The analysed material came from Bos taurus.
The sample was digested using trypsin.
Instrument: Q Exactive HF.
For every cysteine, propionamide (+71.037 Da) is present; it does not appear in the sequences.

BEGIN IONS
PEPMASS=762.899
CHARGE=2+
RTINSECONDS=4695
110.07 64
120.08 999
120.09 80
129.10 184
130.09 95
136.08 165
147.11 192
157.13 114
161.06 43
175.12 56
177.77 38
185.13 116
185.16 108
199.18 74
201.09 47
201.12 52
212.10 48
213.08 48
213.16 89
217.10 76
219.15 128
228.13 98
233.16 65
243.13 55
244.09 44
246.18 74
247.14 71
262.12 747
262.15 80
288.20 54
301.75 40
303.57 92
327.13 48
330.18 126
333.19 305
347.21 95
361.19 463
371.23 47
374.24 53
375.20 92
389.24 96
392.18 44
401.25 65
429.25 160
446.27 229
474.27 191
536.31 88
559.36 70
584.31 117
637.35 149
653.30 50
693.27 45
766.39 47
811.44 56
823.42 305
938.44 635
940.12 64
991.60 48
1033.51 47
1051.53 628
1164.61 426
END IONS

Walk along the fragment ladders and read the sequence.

The precursor at m/z 762.899 with charge 2+ has a neutral mass of 1523.783 Da.

Reading from the C-terminal end, the y series starts at water plus a proton (19.018):
y1 147.11: +128.09 = K
y2 246.18: +99.07 = V
y3 389.24: +143.06 = E(+14.02)
y4 536.31: +147.07 = F
y5 637.35: +101.04 = T
y6 766.39: +129.04 = E
y7 823.42: +57.03 = G
y8 938.44: +115.02 = D
y9 1051.53: +113.09 = L/I
y10 1164.61: +113.08 = L/I
Taking the last y ion from MH+ leaves 360.18 = an unread stretch

From a start of one proton (1.007), the b ions read from the N-terminal end:
b ion 262.12: +261.11 = a gap that could be F + N
b ion 361.19: +99.07 = V
b ion 474.27: +113.08 = L/I

From these steps alone: [261.11]VLLDGETFE[+14.0157]VK. L is written for L/I.

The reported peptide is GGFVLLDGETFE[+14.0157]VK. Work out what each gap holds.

The gap of 261.11 is GGF, calculated 261.111.
Total: 1523.787 Da calculated, 1523.783 Da from the precursor.

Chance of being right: 0.90
Interpreted peaks: 120.08 imm. F | 129.10 y1-18 | 130.09 y1-17 | 147.11 y1 | 185.16 int(VL-28) | 213.16 int(VL) | 219.15 int(FV-28) | 243.13 int(E[+14.0157]V) | 246.18 y2 | 247.14 int(FV) | 262.12 b3 | 333.19 a4 | 361.19 b4 | 371.23 y3-18 | 389.24 y3 | 392.18 int(TFE[+14.0157]) | 446.27 a5 | 474.27 b5 | 536.31 y4 | 637.35 y5 | 766.39 y6 | 823.42 y7 | 938.44 y8 | 1033.51 y9-18 | 1051.53 y9 | 1164.61 y10